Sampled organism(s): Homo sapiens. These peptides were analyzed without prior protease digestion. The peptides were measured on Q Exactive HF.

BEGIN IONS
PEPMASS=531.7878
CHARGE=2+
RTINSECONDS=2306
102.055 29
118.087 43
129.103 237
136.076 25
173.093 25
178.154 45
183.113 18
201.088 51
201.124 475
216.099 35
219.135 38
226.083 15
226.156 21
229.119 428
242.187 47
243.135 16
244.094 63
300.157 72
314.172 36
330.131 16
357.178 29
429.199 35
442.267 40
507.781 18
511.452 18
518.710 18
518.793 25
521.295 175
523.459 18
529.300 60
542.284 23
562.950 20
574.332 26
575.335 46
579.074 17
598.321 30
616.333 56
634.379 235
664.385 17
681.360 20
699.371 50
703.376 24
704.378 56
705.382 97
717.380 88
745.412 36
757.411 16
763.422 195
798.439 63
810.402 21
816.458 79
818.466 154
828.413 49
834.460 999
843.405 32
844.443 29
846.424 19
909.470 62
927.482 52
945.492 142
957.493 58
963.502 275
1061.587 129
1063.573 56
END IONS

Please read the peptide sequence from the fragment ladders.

Neutral precursor mass: 1061.561 Da, from m/z 531.7878 at charge 2+.

y series, C-terminal end first, starting from the mass of water plus a proton (19.018):
y1 118.087: +99.069 = V
y2 219.135: +101.048 = T
y(n) 521.295: +302.160 = a gap, not read here
y(n) 634.379: +113.084 = L/I
y(n) 763.422: +129.043 = E
y(n) 834.460: +71.038 = A
y(n) 963.502: +129.042 = E
The last y ion falls 99.07 short of MH+, which corresponds to V

The b ladder begins at 1.007 (a proton) and is read from the N-terminus:
b2 229.119: +228.112 = a gap that fits D + L/I, or E + V, or M + P (order open)
b3 300.157: +71.038 = A
b4 429.199: +129.042 = E
b5 542.284: +113.085 = L/I
b7 757.411: +215.127 = a gap that fits K + S (order open)
b8 844.443: +87.032 = S
b9 945.492: +101.049 = T
Last b ion to whole peptide (MH+, less water): 99.07 = V

That gives VEAEL[gap 215.127]STV; these steps do not settle the rest. Read L as L or I.

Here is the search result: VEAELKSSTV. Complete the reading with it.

215.127: KS, 215.127 by calculation
The whole peptide comes to 1061.560 Da, against 1061.561 measured.

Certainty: 99%
Peak annotations: y1 = 118.09 | y2 = 219.14 | y5 = 521.30 | y6 = 634.38 | y7 = 763.42 | y8 = 834.46 | y9 = 963.50 | b2 = 229.12 | b3 = 300.16 | b4 = 429.20 | b5 = 542.28 | b7 = 757.41 | b8 = 844.44 | b9 = 945.49 | y7-H2O = 745.41 | b9-H2O = 927.48 | a2 = 201.12 | int(EA-CO) = 173.09 | int(EA) = 201.09 | int(LK) = 242.19 | int(EL) = 243.14 | int(AEL) = 314.17 | int(EAE) = 330.13 | int(AELK) = 442.27 | imm(E) = 102.06